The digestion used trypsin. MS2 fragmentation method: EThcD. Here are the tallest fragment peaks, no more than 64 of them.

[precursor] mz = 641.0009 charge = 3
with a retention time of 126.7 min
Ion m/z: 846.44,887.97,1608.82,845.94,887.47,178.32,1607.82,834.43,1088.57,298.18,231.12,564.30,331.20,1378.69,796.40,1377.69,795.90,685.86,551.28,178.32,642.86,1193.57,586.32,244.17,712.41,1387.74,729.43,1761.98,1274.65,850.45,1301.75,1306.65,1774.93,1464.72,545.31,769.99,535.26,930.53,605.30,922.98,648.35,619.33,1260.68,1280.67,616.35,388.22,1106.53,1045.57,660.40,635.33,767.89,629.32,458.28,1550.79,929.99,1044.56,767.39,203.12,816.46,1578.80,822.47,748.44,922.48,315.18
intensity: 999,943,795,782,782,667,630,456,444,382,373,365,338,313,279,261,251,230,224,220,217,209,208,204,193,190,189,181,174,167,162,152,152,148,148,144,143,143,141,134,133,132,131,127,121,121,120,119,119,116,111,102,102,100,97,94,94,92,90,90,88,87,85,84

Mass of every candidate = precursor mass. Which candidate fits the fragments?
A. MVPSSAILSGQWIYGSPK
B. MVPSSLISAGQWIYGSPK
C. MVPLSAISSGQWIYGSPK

Final answer: C, MVPLSAISSGQWIYGSPK.

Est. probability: 99%
Peak labels:
  244.17 y(2) +PK
  331.20 y(3) +S
  388.22 y(4) +G
  551.28 y(5) +Y
  850.45 y(7) +WI
  605.30 y(11)++
  845.94 y(16)++
  564.30 y(16)+++
  315.18 z(3) +SPK
  535.26 z(5) +YG
  648.35 z(6) +I
  834.43 z(7) +W
  1106.53 z(10) +SGQ
  1193.57 z(11) +S
  1306.65 z(12) +I
  1377.69 z(13) +A
  1464.72 z(14) +S
  887.47 z(17)++ +VPL
  231.12 b(2) +MV
  712.41 b(7)
  458.28 c(4)
  545.31 c(5) +S
  616.35 c(6) +A
  729.43 c(7) +I
  816.46 c(8) +S
  1088.57 c(11) +SGQ
  1274.65 c(12) +W
  1387.74 c(13) +I
  1550.79 c(14) +Y
  1607.82 c(15) +G
  1378.69 z(13)+H
  1774.93 z(17)+H
  203.12 a(2)
  635.33 precursor-NH3+++
  298.18 int PLS
  846.44 y(16)++ isotope
  887.97 z(17)++ isotope
  1608.82 c(15) isotope